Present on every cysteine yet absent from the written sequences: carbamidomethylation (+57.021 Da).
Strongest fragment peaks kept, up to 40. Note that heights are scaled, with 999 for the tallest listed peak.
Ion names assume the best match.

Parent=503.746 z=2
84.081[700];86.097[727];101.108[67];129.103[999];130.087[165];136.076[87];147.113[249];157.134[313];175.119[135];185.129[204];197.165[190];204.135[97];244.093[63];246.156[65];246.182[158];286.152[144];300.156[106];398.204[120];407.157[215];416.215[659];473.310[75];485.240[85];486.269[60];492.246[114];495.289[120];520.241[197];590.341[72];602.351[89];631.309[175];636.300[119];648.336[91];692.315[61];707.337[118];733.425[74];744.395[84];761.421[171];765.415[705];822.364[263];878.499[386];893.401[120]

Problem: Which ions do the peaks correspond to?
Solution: y(1)-H2O = 129.103, immonium L/I = 86.097, immonium K-NH3 = 84.081, y(4) = 416.215, a(2) = 157.134, y(8) = 822.364, y(1) = 147.113, internal-DAGY = 407.157, b(2) = 185.129, y(1)-NH3 = 130.087, y(4)-H2O = 398.204, y(9) = 893.401, y(6) = 636.300, y(7) = 707.337, b(3) = 300.156, y(2) = 204.135, immonium Y = 136.076, immonium K = 101.108, internal-DAG = 244.093

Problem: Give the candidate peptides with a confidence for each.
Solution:
  LADAGYPN(deam)GK - almost certain, 99%

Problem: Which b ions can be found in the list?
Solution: b2 and b3.

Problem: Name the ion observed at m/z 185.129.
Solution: Ion: b(2). m/z: 185.129. Corresponds to the first 2 residues (LA), charge 1+.

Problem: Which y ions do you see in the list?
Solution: y1, y2, y4, y6, y7, y8 and y9.